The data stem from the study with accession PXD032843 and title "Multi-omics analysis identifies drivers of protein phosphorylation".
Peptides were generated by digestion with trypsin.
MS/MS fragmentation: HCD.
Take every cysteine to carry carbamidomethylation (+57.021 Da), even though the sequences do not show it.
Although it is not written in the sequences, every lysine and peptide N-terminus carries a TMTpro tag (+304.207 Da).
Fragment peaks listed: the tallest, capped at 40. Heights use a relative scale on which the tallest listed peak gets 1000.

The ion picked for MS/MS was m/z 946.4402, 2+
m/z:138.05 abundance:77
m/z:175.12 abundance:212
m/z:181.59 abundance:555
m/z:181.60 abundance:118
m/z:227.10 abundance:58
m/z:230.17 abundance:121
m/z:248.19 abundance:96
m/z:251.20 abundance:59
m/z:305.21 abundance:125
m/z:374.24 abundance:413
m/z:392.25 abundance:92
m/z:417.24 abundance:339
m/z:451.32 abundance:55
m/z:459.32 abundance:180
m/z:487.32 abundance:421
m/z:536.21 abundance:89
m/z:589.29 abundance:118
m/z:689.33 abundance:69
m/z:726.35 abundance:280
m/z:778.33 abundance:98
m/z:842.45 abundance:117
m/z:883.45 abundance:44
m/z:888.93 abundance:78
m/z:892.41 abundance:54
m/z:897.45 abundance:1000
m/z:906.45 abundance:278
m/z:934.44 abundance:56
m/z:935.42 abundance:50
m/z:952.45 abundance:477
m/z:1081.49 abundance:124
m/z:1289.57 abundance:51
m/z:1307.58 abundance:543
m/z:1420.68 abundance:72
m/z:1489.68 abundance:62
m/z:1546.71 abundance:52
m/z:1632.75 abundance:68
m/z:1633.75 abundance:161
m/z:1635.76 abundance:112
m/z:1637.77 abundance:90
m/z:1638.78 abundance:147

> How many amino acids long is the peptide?
A total of 13 residues.

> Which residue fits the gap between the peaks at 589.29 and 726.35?
Taking the difference yields 137.06, in agreement with histidine (H), residue mass 137.06.

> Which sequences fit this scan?
- S[Phospho]IPEEPEHGDLER, probability 0.99

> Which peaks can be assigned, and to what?
897.45  p-H3PO4²⁺
1307.58  y11
952.45  y8
487.32  b2-H3PO4
417.24  y3
726.35  y6
175.12  y1
305.21  cleaved tag
1081.49  y9
589.29  y5
842.45  b5-H3PO4
536.21  internal-PEHGD
1420.68  y12
689.33  b10-H3PO4²⁺
227.10  internal-PE
934.44  y8-H2O
1289.57  y11-H2O
935.42  y8-NH3

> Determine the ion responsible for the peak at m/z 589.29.
m/z 589.29 is identified as y5, representing the last 5 residues (GDLER), charge 1+.